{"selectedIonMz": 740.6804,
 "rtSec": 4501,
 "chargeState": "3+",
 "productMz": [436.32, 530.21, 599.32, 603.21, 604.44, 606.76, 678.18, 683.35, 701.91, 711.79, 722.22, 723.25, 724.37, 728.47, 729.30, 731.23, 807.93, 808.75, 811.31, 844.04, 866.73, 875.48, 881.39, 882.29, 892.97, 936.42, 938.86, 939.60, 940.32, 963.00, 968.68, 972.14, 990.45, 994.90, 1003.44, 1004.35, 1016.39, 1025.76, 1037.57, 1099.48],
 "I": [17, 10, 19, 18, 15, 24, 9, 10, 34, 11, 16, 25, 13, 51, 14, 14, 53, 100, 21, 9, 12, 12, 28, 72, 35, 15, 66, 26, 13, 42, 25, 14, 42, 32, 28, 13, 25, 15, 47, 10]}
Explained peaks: 436.32 = y4; 599.32 = y5; 603.21 = y10(2+); 683.35 = b7; 723.25 = b8-17; 724.37 = b8-17 iso1; 811.31 = b15(2+); 875.48 = y7; 892.97 = b16(2+); 936.42 = b17(2+); 963.00 = b18-18(2+); 968.68 = y17(2+); 972.14 = b18(2+); 990.45 = y8; 1025.76 = y18(2+); 1037.57 = b19(2+); 1099.48 = b11-18
Leading candidate: AVNPEGDGYITIDEFYSAMK
Posterior probability: 90%
Calculated monoisotopic mass: 2219.0093 Da
Mass error: +4.6 ppm
Explained intensity: 36%
Bonds covered: 11 of 19
Neutral mass: 2219.019 Da

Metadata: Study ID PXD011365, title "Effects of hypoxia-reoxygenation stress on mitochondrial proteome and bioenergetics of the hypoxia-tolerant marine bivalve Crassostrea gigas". Sample from Magallana gigas. Recorded for this sample: material: gill mitochondria. The protease here was trypsin. Which fragmentation method? CID. MS2 resolution: low (0.5 m/z tolerance).